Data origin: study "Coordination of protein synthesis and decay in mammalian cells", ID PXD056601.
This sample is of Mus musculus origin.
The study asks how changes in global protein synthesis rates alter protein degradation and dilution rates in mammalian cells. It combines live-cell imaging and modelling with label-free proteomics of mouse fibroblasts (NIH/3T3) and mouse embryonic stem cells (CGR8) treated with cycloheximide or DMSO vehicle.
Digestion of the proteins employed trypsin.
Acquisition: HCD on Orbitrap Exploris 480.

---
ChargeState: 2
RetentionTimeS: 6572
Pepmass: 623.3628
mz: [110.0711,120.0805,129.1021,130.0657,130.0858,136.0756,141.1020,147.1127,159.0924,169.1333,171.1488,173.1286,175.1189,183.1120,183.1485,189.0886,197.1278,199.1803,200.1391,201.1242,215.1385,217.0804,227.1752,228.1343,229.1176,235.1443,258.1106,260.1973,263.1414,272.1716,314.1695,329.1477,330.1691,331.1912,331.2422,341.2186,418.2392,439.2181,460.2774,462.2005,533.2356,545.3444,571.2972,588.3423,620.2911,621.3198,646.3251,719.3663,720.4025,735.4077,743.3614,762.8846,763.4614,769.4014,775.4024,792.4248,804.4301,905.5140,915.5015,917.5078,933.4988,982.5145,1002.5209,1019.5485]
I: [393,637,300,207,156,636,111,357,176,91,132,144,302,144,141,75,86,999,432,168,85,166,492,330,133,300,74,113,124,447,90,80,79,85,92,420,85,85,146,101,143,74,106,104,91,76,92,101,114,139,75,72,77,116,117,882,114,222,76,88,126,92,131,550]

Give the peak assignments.
a2+ 199.18
y7+ 792.42
immonium F 120.08
y9+ 1019.55
b2+ 227.18
int LN-CO 200.14
b3+ 341.22
y1+ 147.11
int LN 228.13
y1-H2O+ 129.10
y8+ 905.51
y1-NH3+ 130.09
y4+ 460.28
y6+ 735.41
y9-NH3+ 1002.52
y7-NH3+ 775.40
y2+ 260.20
y5+ 588.34
int GFQE 462.20
int EAL 314.17
int QEA 329.15
b8+ 915.50
int QE 258.11

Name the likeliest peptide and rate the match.
LLNIGFQEALK - 99%

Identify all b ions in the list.
b2, b3 and b8.